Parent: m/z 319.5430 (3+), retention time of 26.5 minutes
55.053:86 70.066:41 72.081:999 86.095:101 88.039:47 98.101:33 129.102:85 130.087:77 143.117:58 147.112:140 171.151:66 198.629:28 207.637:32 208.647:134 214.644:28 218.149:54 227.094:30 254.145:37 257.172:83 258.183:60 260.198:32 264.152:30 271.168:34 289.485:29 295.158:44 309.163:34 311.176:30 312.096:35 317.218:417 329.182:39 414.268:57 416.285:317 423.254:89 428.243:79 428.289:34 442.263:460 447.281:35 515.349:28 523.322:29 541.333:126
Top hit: GLELKVVAK (confidence 90%)
Molecular formula: C44H81N11O12 | Precursor mass error: +0.6 ppm | Intensity explained: 61% | Bond coverage: 4 of 8 | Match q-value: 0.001 | From protein: Putative C-mannosyltransferase DPY19L2P1 (DPY19L2P1, Q6NXN4) | Protein positions: 63-71 | Taxon: Homo sapiens | Precursor neutral mass: 955.607 Da
Ion assignments: 72.08 -> V immonium, 86.10 -> L/I immonium, 129.10 -> y1-H2O, 130.09 -> y1-NH3, 143.12 -> a2, 147.11 -> y1, 208.65 -> y4^2, 218.15 -> y2, 271.17 -> b5^2, 317.22 -> y3, 416.29 -> y4, 523.32 -> b5-H2O, 541.33 -> b5

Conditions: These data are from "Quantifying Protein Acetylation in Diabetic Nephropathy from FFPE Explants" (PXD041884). Species of origin: Homo sapiens. The sample: material: kidney explant tissue (formalin-fixed paraffin-embedded); clinical group: non-diabetic control. Proteins were subjected to digestion with trypsin. MS2 spectra: CID, acquired on 6550 iFunnel Q-TOF LC/MS.